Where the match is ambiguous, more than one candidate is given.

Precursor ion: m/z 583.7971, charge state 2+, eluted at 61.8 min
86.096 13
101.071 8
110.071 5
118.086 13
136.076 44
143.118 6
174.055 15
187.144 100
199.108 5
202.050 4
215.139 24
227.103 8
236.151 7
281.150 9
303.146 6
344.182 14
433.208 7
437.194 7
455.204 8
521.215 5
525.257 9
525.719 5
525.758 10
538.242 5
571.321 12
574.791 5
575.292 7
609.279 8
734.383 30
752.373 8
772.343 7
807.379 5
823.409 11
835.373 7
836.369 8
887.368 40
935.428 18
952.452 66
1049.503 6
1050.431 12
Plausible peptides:
- TLAEVHWDPV (65%)
- TLEAVHWDPV (5%)
- other (30%)
The peaks leave doubt about the order of one residue pair.
Observed mass: 1165.580 Da
Ions assigned under the best match: {"86.096": "Imm-L/I", "110.071": "Imm-H", "118.086": "y1", "187.144": "a2", "215.139": "b2", "525.257": "b9^2+", "525.758": "b9^2+ iso1", "538.242": "int VHWD", "574.791": "p-H2O^2+", "575.292": "p-H2O^2+ iso1", "752.373": "y6", "952.452": "b8", "1049.503": "b9"}

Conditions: Organism: Homo sapiens. The sample: run type: fraction series; strain: SK-N-MC expressing HLA-A*02:01; material: cells; health: Ewing sarcoma; treatment: interferon gamma; dose: 100 IU/mL; time: 24 h; extract: HLA class I peptides (bb7.2 immunoprecipitation); fraction: 2. No digest: the peptides were measured without adding a protease. Instrument = Orbitrap Fusion; fragmentation = HCD.